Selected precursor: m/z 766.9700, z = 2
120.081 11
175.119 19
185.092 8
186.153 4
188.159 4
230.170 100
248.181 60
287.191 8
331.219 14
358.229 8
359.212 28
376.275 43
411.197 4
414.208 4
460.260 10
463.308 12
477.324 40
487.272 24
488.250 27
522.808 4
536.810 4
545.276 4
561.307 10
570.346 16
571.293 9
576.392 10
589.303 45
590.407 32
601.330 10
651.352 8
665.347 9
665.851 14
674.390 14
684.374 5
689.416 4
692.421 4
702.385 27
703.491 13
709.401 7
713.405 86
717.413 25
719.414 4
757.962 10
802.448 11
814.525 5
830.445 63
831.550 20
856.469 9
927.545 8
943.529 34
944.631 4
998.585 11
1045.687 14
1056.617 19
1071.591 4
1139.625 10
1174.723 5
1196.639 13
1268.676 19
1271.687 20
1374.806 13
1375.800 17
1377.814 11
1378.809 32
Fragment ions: y1 +K(+229.16) at 376.275 | y2 +T at 477.324 | y3 +I at 590.407 | y4 +I at 703.491 | y5 +Q at 831.550 | y6 +I at 944.631 | y7 +T at 1045.687 | y8 +E at 1174.723 | b1 +(+229.16)-E at 359.212 | b3 +ET at 589.303 | b4 +I at 702.385 | b5 +Q at 830.445 | b6 +I at 943.529 | b7 +I at 1056.617 | y5-NH3 at 814.525 | b3-H2O at 571.293 | b4-H2O at 684.374 | a1 at 331.219 | a2 at 460.260 | a3 at 561.307 | a4 at 674.390 | a5 at 802.448 | p-H2O^2 at 757.962 | whole tag at 230.170
Sequences that fit:
#1 (+229.16)-EETIQIITK(+229.16) [secure]
Modified residues: a TMT 6/10/11-plex tag on the N-terminus and a TMT 6/10/11-plex tag on K9
Chemical formula: C63[13C]8H123N13[15N]2O21
Calculated monoisotopic mass: 1531.9227 Da
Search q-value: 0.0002
Protein: Ubiquitin carboxyl-terminal hydrolase 25 (USP25, Q9UHP3)
Protein positions: 755-763
Organism: Homo sapiens
Observed mass: 1531.925 Da

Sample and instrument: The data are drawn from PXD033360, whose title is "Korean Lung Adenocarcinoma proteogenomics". The sample derives from Homo sapiens. The sample: material: lung tissue; clinical group: never-smoker lung adenocarcinoma without EGFR or ALK alteration; extract: tryptic peptides, high-pH reversed-phase fraction, global proteome; fraction: 16. The digest was prepared with trypsin. Spectra from Q Exactive, fragmentation method HCD.